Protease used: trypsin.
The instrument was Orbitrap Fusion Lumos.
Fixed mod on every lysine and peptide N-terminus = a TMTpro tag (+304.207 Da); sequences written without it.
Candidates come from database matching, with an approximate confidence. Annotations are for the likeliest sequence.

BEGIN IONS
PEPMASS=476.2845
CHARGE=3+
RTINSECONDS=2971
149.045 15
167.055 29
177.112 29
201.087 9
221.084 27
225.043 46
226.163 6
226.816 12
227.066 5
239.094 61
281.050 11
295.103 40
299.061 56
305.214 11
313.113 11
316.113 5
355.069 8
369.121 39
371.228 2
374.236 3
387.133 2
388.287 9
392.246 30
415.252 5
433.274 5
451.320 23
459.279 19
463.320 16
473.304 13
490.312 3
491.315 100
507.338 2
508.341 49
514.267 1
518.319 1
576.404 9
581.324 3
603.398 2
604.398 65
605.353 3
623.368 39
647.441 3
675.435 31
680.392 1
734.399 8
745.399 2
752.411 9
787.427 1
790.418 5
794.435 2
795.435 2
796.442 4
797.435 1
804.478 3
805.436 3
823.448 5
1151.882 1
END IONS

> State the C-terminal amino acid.
Residue: lysine (K).

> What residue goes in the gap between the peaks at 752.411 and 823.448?
It works out to 71.037, which fits alanine (A) (residue mass 71.037).

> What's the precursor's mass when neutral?
By the relation M = (m/z − 1.00728) × 3, M is 1425.832 Da.

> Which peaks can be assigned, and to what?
{"451.320": "y(1)", "226.163": "y(1)^2", "508.341": "y(2)", "623.368": "y(3)", "752.411": "y(4)", "823.448": "y(5)", "392.246": "b(1)", "491.315": "b(2)", "604.398": "b(3)", "675.435": "b(4)", "804.478": "b(5)", "605.353": "y(3)-18", "734.399": "y(4)-18", "805.436": "y(5)-18", "473.304": "b(2)-18", "463.320": "a(2)", "576.404": "a(3)", "647.441": "a(4)", "201.087": "internal AE", "316.113": "internal AED", "305.214": "cleaved tag"}

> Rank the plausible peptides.
SVIAEDGK
Confidence in the match: 0.99
Not ruled out: none